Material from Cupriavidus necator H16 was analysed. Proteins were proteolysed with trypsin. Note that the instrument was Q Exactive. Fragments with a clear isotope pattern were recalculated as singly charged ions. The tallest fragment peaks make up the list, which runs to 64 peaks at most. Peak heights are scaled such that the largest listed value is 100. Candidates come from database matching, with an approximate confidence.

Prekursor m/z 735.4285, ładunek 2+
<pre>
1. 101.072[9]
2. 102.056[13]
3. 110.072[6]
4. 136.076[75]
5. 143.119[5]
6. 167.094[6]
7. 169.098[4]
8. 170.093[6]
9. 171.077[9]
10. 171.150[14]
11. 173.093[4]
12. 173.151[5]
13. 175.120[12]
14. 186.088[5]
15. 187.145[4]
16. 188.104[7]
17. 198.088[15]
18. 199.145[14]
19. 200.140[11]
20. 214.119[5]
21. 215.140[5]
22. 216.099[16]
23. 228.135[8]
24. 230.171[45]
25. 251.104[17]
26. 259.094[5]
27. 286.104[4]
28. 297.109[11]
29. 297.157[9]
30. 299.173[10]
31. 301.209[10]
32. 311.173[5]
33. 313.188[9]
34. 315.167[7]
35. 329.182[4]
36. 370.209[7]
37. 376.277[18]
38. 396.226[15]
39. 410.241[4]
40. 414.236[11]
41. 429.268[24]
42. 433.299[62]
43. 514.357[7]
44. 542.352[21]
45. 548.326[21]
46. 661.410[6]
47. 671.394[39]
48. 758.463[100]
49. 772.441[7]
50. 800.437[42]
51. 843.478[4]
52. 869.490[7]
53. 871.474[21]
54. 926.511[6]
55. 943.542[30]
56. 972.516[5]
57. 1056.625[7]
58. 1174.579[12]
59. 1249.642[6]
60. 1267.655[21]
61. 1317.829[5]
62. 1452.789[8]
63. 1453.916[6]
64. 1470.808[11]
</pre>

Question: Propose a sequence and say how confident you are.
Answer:
1) VVNTLGQPIDGK(tmt) [0.99]

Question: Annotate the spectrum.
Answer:
101.07 immonium Q
171.15 a2
199.15 b2
230.17 intact tag
297.16 internal VNT-H2O
299.17 internal LGQ
311.17 internal NTL-H2O
313.19 b3
315.17 internal VNT
329.18 internal NTL
376.28 y1
396.23 b4-H2O
414.24 b4
433.30 y2
548.33 y3
661.41 y4
758.46 y5
869.49 y6-NH3
926.51 y7-NH3
943.54 y7
1056.63 y8